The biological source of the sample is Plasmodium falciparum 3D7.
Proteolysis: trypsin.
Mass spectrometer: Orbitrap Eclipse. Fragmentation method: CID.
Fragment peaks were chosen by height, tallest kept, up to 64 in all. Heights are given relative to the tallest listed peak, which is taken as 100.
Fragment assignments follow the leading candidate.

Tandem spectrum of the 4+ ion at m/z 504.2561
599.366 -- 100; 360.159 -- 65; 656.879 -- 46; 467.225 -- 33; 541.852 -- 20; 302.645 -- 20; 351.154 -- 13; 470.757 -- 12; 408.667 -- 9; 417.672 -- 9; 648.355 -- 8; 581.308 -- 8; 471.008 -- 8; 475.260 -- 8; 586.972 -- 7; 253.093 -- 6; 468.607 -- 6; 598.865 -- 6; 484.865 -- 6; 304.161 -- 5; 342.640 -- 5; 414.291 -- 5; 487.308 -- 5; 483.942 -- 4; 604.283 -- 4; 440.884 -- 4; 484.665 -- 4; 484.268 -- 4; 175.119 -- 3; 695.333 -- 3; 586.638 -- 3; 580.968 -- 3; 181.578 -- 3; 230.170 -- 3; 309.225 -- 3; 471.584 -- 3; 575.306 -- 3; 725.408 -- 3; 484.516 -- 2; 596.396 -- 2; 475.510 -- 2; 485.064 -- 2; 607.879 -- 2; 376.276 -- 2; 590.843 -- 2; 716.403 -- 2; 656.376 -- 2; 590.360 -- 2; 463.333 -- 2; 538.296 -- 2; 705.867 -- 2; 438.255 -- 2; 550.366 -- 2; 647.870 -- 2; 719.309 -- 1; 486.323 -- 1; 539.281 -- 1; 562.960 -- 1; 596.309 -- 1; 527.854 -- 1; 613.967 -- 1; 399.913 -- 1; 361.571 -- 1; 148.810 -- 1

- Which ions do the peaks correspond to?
  175.119 [y1], 304.161 [y2], 467.225 [y3], 604.283 [y4], 302.645 [y4²⁺], 719.309 [y5], 360.159 [y5²⁺], 417.672 [y6²⁺], 440.884 [y8³⁺], 414.291 [b2], 590.843 [b6²⁺], 648.355 [b7²⁺], 705.867 [b8²⁺], 613.967 [b11³⁺], 351.154 [y5-H2O²⁺], 408.667 [y6-H2O²⁺], 695.333 [y9-H3PO4²⁺], 596.396 [b4-H3PO4], 541.852 [b6-H3PO4²⁺], 599.366 [b7-H3PO4²⁺], 656.879 [b8-H3PO4²⁺], 725.408 [b9-H3PO4²⁺], 253.093 [int DH], 487.308 [int K[+229.1629]E], 230.170 [tag ion]

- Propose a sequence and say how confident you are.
  * [+229.1629]-AIIS[+79.9663]K[+229.1629]EDDHYER, 99%

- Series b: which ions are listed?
  b2, b6, b7, b8 and b11.

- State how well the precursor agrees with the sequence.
  Calculated m/z: 504.2566; error: -1.1 ppm.

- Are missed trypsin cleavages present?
  n = 1; after K5.